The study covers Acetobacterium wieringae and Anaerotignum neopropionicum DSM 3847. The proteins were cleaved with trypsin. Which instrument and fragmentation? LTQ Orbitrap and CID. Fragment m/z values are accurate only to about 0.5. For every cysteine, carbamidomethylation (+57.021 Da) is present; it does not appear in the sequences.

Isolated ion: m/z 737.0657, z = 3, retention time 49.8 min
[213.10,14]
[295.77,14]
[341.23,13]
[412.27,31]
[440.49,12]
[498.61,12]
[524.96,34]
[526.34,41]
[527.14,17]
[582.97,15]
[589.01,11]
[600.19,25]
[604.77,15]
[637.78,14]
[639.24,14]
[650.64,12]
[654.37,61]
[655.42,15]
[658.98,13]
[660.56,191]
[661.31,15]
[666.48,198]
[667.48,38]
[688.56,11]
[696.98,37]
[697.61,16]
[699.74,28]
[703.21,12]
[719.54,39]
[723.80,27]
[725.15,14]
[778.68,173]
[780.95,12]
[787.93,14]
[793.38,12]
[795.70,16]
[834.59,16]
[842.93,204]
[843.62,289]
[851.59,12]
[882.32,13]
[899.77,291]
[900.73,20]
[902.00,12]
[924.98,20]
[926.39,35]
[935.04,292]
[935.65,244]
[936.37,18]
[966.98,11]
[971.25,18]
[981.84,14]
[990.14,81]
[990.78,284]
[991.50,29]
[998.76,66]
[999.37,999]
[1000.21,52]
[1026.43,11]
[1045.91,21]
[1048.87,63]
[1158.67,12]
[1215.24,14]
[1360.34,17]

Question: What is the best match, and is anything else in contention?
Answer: IVQALEYDLIGDIKNEFTK 99%

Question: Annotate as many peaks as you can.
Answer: y9++ (526.34) | y12++ (696.98) | y13++ (778.68) | y14++ (842.93) | y15++ (899.77) | y16++ (935.04) | y17++ (999.37) | y18++ (1048.87) | y18+++ (699.74) | b4 (412.27) | b6 (654.37) | b15++ (843.62) | y17-H2O++ (990.14) | y17-H2O+++ (660.56) | b6 isotope (655.42)